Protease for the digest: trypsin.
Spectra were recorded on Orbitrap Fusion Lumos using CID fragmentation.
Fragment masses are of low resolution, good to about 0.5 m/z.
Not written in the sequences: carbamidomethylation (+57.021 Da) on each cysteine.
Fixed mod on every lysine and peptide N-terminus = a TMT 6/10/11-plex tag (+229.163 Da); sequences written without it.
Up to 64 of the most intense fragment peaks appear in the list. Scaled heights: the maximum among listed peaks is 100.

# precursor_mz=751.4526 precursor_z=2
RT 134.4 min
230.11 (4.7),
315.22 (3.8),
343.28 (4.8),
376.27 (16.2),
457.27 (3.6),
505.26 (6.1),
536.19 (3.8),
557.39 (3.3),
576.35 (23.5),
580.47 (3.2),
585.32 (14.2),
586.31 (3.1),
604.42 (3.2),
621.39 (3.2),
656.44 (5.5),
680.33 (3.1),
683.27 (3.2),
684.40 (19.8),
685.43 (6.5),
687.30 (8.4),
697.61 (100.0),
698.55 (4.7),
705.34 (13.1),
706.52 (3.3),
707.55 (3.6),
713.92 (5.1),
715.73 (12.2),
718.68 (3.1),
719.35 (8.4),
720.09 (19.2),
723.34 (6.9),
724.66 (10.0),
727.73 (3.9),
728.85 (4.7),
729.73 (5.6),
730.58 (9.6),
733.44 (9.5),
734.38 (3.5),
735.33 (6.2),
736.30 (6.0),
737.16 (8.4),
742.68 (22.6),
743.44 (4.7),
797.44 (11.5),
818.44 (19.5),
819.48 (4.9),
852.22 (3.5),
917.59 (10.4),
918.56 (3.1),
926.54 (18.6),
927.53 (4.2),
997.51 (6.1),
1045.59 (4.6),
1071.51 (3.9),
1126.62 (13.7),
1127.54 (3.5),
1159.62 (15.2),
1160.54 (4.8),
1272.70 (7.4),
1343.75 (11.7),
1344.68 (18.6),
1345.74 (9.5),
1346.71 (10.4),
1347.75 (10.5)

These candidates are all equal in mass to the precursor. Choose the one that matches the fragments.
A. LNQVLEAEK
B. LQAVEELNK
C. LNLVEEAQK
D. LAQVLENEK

LNQVLEAEK, labeled A. How many b and y ions match? 17 for A, 5 for B, 8 for C and 7 for D.

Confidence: 99%
Identified fragments: {"y3": 576.35, "prec-H2O^2+": 742.68, "b4": 684.40, "y5": 818.44, "b6": 926.54, "y1": 376.27, "y8": 1159.62, "b3": 585.32, "b8": 1126.62, "y4": 705.34, "b5": 797.44, "y6": 917.59, "y4-H2O": 687.30, "b4 isotope": 685.43, "b7": 997.51, "y2": 505.26, "a4": 656.44, "y5 isotope": 819.48, "b1": 343.28, "y8 isotope": 1160.54, "y7": 1045.59, "b6 isotope": 927.53, "a1": 315.22, "b2": 457.27, "b8 isotope": 1127.54, "y4 isotope": 706.52, "a3": 557.39, "y8^2+": 580.47, "b3 isotope": 586.31, "y6 isotope": 918.56}